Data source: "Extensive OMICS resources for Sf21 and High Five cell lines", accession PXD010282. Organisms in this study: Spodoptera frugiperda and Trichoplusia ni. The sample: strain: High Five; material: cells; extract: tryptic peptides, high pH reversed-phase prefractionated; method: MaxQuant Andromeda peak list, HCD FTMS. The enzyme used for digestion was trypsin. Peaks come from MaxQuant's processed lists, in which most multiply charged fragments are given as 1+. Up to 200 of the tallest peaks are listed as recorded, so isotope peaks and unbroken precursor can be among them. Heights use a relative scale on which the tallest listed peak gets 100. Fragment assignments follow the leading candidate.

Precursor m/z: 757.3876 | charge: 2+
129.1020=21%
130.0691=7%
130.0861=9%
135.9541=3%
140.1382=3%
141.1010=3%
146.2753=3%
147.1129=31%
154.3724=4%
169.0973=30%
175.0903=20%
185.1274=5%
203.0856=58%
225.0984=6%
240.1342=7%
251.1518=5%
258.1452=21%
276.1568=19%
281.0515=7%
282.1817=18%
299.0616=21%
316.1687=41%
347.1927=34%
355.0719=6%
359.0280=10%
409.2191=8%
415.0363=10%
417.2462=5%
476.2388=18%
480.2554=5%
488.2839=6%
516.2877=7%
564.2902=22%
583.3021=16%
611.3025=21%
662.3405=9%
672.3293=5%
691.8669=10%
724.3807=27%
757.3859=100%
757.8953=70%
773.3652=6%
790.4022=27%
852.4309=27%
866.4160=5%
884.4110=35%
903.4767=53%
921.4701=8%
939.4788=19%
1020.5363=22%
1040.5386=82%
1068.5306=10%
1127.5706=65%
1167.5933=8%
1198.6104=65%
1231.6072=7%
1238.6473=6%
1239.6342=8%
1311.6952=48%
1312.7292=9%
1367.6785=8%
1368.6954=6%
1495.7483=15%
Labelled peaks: 147.1129 y1 +K | 276.1568 y2 +E | 347.1927 y3 +A | 476.2388 y4 +E | 662.3405 y6 +SV | 790.4022 y7 +Q | 903.4767 y8 +L | 1040.5386 y9 +H | 1127.5706 y10 +S | 564.2902 y10++ | 1198.6104 y11 +A | 1311.6952 y12 +L | 691.8669 y13++ +A | 203.0856 b2 +MA | 316.1687 b3 +L | 611.3025 b6 +ASH | 724.3807 b7 +L | 852.4309 b8 +Q | 939.4788 b9 +S | 1167.5933 b11 +VE | 1238.6473 b12 +A | 1367.6785 b13 +E | 129.1020 y1-H2O | 130.0861 y1-NH3 | 258.1452 y2-H2O | 773.3652 y7-NH3 | 921.4701 b9-H2O | 1020.5363 b10-H2O | 175.0903 a2 | 583.3021 a6 | 757.3859 prec++ | 185.1274 AL internal | 225.0984 SH internal | 251.1518 HL internal | 409.2191 LASH internal
Best hit: MALASHLQSVEAEK
Confidence: very strong
Formula: C64H108N18O22S
Mass error: +0.0 ppm
Intensity explained: 74%
Bond coverage: 13 of 13
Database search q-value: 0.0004
Neutral mass: 1512.761 Da
Cleavage: one end was not made by the enzyme